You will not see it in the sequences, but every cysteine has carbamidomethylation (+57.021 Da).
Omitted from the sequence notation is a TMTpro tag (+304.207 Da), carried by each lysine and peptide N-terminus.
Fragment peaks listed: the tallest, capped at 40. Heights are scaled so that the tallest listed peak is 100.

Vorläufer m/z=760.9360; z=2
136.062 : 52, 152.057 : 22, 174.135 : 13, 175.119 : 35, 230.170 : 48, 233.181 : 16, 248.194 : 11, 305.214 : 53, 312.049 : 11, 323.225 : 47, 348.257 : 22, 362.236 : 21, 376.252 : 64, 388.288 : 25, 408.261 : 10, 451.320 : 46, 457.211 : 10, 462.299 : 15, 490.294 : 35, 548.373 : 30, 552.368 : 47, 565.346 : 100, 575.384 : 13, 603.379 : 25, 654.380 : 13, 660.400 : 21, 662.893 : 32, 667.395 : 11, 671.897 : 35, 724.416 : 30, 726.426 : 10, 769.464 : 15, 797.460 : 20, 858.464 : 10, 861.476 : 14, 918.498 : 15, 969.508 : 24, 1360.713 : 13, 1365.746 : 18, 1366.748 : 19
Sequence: GQLGHGDTK, 99%
Mods: only the fixed ones
Calculated mass: 1519.8604 Da
Precursor mass error: -1.9 ppm
Explained intensity: 38%
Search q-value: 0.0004
Protein match: Protein RCC2 (Rcc2, Q8BK67)
Position in protein: 178-186
Organism: Mus musculus
Explained peaks: 451.320 (y1+) | 552.368 (y2+) | 667.395 (y3+) | 724.416 (y4+) | 861.476 (y5+) | 918.498 (y6+) | 362.236 (b1+) | 490.294 (b2+) | 603.379 (b3+) | 660.400 (b4+) | 797.460 (b5+) | 969.508 (b7+) | 462.299 (a2+) | 575.384 (a3+) | 769.464 (a5+) | 305.214 (whole tag)

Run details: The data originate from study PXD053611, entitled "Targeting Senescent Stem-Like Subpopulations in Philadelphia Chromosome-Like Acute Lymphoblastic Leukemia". Derived from Mus musculus. Cells were lysed, digested, desalted and labelled with TMT16, then pooled. The pool was separated by high-pH HPLC into 40 fractions concatenated to 20. Phosphopeptides were enriched with TiO2 and analysed on a Q Exactive HF. Recorded for this sample: run type: fraction series; material: leukemia cells from xenograft; health: CRLF2-rearranged Ph-like B-cell acute lymphoblastic leukemia; treatment: ruxolitinib in vivo; extract: TiO2 phosphopeptide enrichment; mixed channels: ruxolitinib 0, 3, 7, 28, 56 days in two xenograft models; fraction: 16. Peptides were produced with trypsin as the protease. Mass spectrometer Q Exactive HF, fragmentation HCD.